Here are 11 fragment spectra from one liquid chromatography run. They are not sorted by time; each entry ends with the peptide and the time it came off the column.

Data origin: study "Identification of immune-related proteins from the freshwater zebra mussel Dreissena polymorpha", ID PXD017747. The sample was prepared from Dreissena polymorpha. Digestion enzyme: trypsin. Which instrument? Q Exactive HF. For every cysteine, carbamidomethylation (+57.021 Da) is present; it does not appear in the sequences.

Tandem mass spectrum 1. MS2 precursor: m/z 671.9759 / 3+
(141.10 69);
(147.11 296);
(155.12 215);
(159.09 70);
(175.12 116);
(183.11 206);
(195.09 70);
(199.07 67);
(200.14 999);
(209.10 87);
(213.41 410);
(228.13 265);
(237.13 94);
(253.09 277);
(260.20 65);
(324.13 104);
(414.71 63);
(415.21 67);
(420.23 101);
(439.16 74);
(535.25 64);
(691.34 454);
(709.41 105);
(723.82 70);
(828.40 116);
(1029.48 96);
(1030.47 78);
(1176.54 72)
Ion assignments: 200.14: a2; 691.34: y6; 147.11: y1; 253.09: int. HD; 228.13: b2; 828.40: y7; 324.13: int. DAH; 420.23: y3; 1029.48: y9; 209.10: int. AH; 439.16: int. DAHD; 1176.54: y10; 195.09: int. HG; 723.82: y13-NH3++; 415.21: y7++ isotope; 260.20: y2; 535.25: y4; 414.71: y7++
What it could be: {"NIDAHDTAFSNHGVDCIK": "99%"}
Elution time: 40.5 minutes

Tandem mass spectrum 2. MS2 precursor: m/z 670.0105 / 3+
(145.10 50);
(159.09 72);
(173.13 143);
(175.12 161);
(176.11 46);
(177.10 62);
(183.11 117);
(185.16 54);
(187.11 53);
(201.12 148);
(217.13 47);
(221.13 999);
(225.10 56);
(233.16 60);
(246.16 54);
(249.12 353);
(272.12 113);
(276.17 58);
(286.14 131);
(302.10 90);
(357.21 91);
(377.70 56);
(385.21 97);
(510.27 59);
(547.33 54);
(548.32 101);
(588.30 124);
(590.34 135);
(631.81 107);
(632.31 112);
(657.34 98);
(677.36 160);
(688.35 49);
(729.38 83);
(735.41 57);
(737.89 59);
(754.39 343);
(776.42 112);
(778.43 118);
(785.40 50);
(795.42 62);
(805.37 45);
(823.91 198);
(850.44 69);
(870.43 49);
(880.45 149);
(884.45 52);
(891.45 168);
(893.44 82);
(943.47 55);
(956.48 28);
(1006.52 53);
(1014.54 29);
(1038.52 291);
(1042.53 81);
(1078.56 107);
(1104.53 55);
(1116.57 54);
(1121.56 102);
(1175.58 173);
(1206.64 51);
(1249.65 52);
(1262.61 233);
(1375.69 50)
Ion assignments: 221.13: a2; 249.12: b2; 1038.52: y9; 1262.61: y11; 823.91: y15++; 1175.58: y10; 891.45: y8; 175.12: y1; 677.36: y6; 880.45: y16++; 201.12: int. IS; 173.13: int. IS-CO; 286.14: int. IGD; 588.30: y10++; 183.11: int. IS-H2O; 272.12: int. GDV; 776.42: y7; 632.31: y11++ isotope; 631.81: y11++; 548.32: y5; 385.21: int. IGDV; 729.38: y13-NH3++; 737.89: y13++; 276.17: y2; 225.10: int. SH; 1375.69: y12; 688.35: y12++
What it could be: {"TFIGDVISHFDVESGKTR": "99%"}
Elution time: 77.8 minutes

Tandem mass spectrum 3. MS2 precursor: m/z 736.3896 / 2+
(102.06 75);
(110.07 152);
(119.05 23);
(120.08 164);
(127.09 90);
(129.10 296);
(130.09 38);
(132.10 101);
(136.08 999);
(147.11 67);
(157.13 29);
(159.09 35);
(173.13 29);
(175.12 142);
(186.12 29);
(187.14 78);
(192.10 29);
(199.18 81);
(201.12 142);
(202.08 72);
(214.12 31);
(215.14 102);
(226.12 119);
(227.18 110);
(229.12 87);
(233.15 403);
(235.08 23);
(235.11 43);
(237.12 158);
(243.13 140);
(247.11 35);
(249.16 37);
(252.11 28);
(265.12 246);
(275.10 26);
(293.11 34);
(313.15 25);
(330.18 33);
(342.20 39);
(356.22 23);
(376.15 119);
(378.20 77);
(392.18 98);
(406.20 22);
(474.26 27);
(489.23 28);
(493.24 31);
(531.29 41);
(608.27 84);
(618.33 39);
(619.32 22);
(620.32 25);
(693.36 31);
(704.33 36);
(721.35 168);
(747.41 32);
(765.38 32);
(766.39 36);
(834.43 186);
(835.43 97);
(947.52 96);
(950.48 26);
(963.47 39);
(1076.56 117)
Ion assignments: 136.08: imm(Y); 233.15: y2; 265.12: int. YT; 834.43: b7; 721.35: b6; 237.12: int. YT-CO; 201.12: int. DI-CO; 243.13: int. LE; 1076.56: b9; 227.18: int. IL; 215.14: y2-H2O; 132.10: y1; 392.18: int. YDI; 947.52: b8; 229.12: int. DI; 608.27: b5; 199.18: int. IL-CO; 378.20: y3-H2O; 102.06: imm(E); 202.08: b2; 342.20: int. DIL; 704.33: b6-NH3; 247.11: int. YT-H2O; 293.11: int. EY; 330.18: b3; 493.24: b4; 693.36: a6; 474.26: b8++; 275.10: int. EY-H2O; 313.15: b3-NH3; 620.32: b10++; 356.22: int. LLE
What it could be: {"SNKYDILLEYTL": "99%"}
Elution time: 81.4 minutes

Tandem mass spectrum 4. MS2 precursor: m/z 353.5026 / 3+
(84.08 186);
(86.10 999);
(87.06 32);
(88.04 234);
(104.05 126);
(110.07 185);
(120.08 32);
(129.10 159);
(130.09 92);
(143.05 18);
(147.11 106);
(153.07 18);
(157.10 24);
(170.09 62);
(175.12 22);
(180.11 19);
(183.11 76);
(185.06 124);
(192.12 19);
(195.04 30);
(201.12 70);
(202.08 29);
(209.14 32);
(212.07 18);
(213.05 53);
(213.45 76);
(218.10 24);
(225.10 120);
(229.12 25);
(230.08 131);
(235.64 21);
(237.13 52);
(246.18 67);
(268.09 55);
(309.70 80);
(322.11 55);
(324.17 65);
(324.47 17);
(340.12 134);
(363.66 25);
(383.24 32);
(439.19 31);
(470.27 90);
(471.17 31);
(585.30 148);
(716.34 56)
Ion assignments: 86.10: imm(L/I); 88.04: imm(D); 84.08: imm(K-NH3); 110.07: imm(H); 129.10: y1-H2O; 585.30: y5; 340.12: int. DSH; 230.08: int. DN; 104.05: imm(M); 225.10: int. SH; 147.11: y1; 130.09: y1-NH3; 470.27: y4; 201.12: a2; 246.18: y2; 324.17: int. SHV; 716.34: y6; 322.11: int. DSH-H2O; 237.13: int. HV; 383.24: y3; 87.06: imm(N); 209.14: int. HV-CO; 471.17: int. MDSH; 439.19: int. DSHV; 202.08: int. DN-CO; 229.12: b2; 235.64: y4++; 192.12: y3++
What it could be: {"LDNMDSHVK": "99%"}
Elution time: 18.9 minutes

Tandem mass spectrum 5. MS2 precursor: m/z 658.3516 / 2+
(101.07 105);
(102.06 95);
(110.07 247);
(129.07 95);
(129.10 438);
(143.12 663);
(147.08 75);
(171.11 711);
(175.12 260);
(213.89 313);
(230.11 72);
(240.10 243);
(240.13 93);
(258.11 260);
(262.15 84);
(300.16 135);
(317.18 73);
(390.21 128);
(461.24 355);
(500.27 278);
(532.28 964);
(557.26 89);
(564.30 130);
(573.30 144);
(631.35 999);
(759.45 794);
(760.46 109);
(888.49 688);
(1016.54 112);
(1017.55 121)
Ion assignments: 631.35: y6; 532.28: y5; 759.45: y7; 171.11: b2; 888.49: y8; 143.12: a2; 461.24: y4; 500.27: y9-NH3++; 175.12: y1; 258.11: int. EQ; 240.10: int. EQ-H2O; 573.30: y10++; 300.16: b3; 564.30: y10-H2O++; 390.21: y3; 1017.55: y9 isotope; 1016.54: y9; 101.07: imm(Q); 102.06: imm(E); 557.26: b5; 262.15: y2; 230.11: int. EQ-CO
What it could be: {"GLEQEKVAAQSR": "99%"}
Elution time: 21.5 minutes

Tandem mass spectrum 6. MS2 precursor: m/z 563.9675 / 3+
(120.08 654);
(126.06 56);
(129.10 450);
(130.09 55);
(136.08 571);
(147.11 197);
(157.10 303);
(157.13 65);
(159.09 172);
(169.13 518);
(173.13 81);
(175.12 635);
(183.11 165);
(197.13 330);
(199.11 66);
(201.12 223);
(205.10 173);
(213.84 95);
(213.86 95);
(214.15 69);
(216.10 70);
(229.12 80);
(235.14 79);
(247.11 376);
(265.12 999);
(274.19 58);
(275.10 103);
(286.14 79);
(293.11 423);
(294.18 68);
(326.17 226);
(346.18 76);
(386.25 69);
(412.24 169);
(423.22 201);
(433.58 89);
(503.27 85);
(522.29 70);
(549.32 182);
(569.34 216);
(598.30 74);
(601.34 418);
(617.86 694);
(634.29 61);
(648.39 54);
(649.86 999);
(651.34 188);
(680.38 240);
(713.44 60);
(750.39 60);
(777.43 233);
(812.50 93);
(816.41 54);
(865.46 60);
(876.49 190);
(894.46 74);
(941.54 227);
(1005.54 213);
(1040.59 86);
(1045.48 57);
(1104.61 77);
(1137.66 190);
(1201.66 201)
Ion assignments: 649.86: y11++; 265.12: a2; 617.86: y11-CH4SO++; 175.12: y1; 136.08: imm(Y); 169.13: int. VP-CO; 293.11: b2; 601.34: y10++; 197.13: int. VP; 777.43: y6; 941.54: y8-CH4SO; 326.17: int. PVE; 201.12: int. VE-CO; 569.34: y10-CH4SO++; 1005.54: y8; 1201.66: y10; 423.22: int. PPVE; 1137.66: y10-CH4SO; 876.49: y7; 651.34: int. PPVEVE; 549.32: y4; 275.10: b2-H2O; 812.50: y7-CH4SO; 433.58: y11+++; 229.12: int. VE; 1104.61: y9; 346.18: int. VVM[+15.9949]; 522.29: int. PPVEV; 386.25: y3-CH4SO; 294.18: int. VPP; 713.44: y6-CH4SO; 648.39: y5
What it could be: {"EYVPPVEVEVVM[+15.9949]KR": "99%"}
Elution time: 54.7 minutes

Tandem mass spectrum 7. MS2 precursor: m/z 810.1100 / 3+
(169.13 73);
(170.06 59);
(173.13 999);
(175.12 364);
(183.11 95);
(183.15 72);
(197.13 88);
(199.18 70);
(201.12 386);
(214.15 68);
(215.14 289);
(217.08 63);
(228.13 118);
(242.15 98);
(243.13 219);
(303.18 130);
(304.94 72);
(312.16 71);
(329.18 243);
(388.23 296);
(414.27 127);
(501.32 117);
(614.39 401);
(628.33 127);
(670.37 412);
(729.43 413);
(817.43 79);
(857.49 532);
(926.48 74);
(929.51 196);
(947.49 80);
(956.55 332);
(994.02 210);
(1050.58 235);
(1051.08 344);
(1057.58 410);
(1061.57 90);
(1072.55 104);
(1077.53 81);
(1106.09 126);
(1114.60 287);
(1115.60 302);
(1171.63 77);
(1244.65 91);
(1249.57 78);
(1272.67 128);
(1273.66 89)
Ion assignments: 173.13: a2; 857.49: y8; 729.43: y7; 1057.58: y10; 614.39: y6; 201.12: b2; 175.12: y1; 1051.08: y19++ isotope; 956.55: y9; 388.23: y4; 215.14: int. IE-CO; 1114.60: y20++; 329.18: b3; 1050.58: y19++; 243.13: int. IE; 994.02: y18++; 929.51: y17++; 1272.67: b11; 1106.09: y20-NH3++; 228.13: int. VQ; 501.32: y5; 242.15: int. QI; 183.11: b2-H2O; 1244.65: a11; 197.13: int. PV; 947.49: b8; 169.13: int. PV-CO; 312.16: b3-NH3; 214.15: int. QI-CO
What it could be: {"TVQIEYRGPVEVTVQDILGGVR": "99%"}
Elution time: 81.6 minutes

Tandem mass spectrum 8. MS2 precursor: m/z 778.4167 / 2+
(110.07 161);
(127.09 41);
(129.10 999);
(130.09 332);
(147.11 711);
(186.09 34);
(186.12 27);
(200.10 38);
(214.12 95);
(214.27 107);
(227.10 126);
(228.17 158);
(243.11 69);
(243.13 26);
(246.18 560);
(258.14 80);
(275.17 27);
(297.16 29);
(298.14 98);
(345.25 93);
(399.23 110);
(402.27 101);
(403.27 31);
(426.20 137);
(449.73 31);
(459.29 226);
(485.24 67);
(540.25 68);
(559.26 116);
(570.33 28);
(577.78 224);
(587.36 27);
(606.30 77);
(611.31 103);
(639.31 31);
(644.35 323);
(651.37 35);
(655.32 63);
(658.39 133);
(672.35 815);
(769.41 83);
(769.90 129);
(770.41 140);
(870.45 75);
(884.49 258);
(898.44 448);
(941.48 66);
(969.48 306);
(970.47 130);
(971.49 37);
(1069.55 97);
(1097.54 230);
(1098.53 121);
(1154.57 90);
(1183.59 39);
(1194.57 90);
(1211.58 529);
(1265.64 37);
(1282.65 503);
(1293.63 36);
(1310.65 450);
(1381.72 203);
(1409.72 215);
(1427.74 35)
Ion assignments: 129.10: y1-H2O; 672.35: b5; 147.11: y1; 246.18: y2; 1211.58: b11; 1282.65: a12; 1310.65: b12; 898.44: b7; 130.09: y1-NH3; 644.35: a5; 969.48: b8; 884.49: y9; 1097.54: b9; 459.29: y5; 577.78: b10++; 1409.72: b13; 1381.72: y13-H2O; 228.17: y2-H2O; 770.41: y8-NH3; 426.20: int. PEAQ; 658.39: y7; 769.90: p-NH3++; 227.10: int. PE; 559.26: b4; 399.23: b3; 402.27: y4; 298.14: int. PEA; 1069.55: a9; 214.12: int. GGV; 345.25: y3; 1154.57: b10; 1194.57: b11-NH3; 606.30: b11++; 870.45: a7; 243.11: int. QGG; 485.24: b8++; 941.48: a8; 655.32: b5-NH3; 1183.59: a11; 200.10: int. AQ; 1293.63: b12-NH3; 186.09: int. QG; 449.73: b7++; 570.33: y6-NH3; 243.13: int. IE
What it could be: {"RIECIPEAQGGVVK": "99%"}
Elution time: 39.1 minutes

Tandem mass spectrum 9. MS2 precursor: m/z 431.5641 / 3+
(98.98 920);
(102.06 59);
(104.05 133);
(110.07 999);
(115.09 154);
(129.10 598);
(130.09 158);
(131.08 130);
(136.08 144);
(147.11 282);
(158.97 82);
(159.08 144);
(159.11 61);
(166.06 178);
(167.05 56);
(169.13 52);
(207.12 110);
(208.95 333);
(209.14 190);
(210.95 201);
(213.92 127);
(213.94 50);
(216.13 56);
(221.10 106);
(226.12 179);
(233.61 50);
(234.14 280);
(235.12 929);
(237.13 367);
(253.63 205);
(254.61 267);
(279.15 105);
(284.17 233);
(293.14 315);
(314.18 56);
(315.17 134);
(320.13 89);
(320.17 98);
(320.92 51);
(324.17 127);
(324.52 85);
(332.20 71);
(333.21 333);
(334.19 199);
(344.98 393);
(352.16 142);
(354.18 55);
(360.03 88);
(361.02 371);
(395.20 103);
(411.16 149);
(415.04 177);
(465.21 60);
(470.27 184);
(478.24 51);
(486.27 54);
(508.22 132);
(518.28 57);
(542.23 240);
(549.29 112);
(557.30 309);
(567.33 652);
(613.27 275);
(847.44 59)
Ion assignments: 110.07: imm(H); 567.33: y5; 129.10: y1-H2O; 333.21: y3; 147.11: y1; 234.14: y2; 613.27: b6; 542.23: b5; 284.17: y5++; 334.19: int. PHV; 470.27: y4; 130.09: y1-NH3; 159.08: b2; 104.05: imm(M); 131.08: a2; 324.17: int. SVH; 395.20: b4; 332.20: y6-NH3++; 518.28: y9++; 216.13: y2-H2O; 486.27: y9-CH4SO++; 478.24: b5-CH4SO
What it could be: {"ASVHM[+15.9949]AIPHVSK": "99%"}
Elution time: 22.8 minutes

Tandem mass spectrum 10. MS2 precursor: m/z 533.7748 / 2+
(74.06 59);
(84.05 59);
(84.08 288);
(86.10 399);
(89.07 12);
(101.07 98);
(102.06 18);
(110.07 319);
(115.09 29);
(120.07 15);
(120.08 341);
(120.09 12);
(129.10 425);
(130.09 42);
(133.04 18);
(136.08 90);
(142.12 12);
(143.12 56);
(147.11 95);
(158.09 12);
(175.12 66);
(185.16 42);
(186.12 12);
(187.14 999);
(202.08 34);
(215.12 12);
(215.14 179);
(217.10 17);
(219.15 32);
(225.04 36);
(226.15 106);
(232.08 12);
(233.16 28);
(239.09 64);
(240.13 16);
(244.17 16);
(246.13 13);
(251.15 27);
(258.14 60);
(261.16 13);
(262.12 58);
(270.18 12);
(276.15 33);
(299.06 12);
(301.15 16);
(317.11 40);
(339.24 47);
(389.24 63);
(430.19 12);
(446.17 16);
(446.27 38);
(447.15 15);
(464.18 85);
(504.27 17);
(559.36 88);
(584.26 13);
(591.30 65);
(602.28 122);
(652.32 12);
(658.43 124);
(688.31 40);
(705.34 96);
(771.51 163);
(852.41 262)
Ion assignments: 187.14: a2; 129.10: y1-H2O; 86.10: imm(L/I); 120.08: imm(F); 84.08: imm(K-NH3); 852.41: y7; 215.14: b2; 705.34: y6; 147.11: y1; 464.18: int. FNSD; 591.30: y5; 389.24: y3; 258.14: y2-H2O; 74.06: a1; 84.05: imm(E-H2O); 262.12: int. FN; 130.09: y1-NH3; 688.31: y6-NH3; 317.11: int. NSD; 202.08: int. NS; 276.15: y2; 233.16: int. LF-CO; 102.06: imm(E); 504.27: y4; 261.16: int. LF
What it could be: {"TLFNSDIEK": "99%"}
Elution time: 49.1 minutes

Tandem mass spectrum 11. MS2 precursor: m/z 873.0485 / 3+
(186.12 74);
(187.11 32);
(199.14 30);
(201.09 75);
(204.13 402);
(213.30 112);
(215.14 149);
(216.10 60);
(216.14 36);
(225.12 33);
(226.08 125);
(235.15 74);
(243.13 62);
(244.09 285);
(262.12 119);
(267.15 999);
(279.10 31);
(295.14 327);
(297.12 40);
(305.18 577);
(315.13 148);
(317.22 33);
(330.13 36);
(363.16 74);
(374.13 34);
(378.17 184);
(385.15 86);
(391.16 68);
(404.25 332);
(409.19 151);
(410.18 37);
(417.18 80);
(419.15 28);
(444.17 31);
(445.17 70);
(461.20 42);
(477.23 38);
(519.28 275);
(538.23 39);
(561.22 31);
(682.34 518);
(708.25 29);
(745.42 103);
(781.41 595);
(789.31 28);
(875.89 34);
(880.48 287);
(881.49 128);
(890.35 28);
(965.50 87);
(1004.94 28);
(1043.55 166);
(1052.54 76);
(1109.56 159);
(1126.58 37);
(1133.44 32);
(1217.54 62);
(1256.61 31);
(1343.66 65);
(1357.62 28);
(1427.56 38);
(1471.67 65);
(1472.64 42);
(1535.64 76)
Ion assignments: 267.15: a2; 781.41: y7; 305.18: y3; 682.34: y6; 204.13: y2; 404.25: y4; 295.14: b2; 880.48: y8; 244.09: int. NE; 519.28: y5; 378.17: int. VYD; 1043.55: y9; 409.19: b3; 315.13: int. NEA; 226.08: int. NE-H2O; 262.12: int. FN; 1535.64: y13; 201.09: int. EA; 186.12: y2-H2O; 391.16: int. FNE; 216.10: int. NE-CO; 297.12: int. NEA-H2O; 538.23: b4; 1427.56: b12; 477.23: int. VVYD; 1126.58: y10-CH4SO; 216.14: int. SK; 330.13: int. EAE; 875.89: y15++; 187.11: y2-NH3; 279.10: int. YD; 444.17: int. NEAE; 199.14: int. VV; 1004.94: y17++
What it could be: {"FFNEAEESKDDDM[+15.9949]YVVYDVTGK": "99%"}
Looks chimeric with: EICSFGSGYGGNSILGK (2+, m/z 873.41): 243.13: b2; 317.22: y3; 745.42: y8; 965.50: y10; 1052.54: y11; 1109.56: y12; 1343.66: y14
Elution time: 66.4 minutes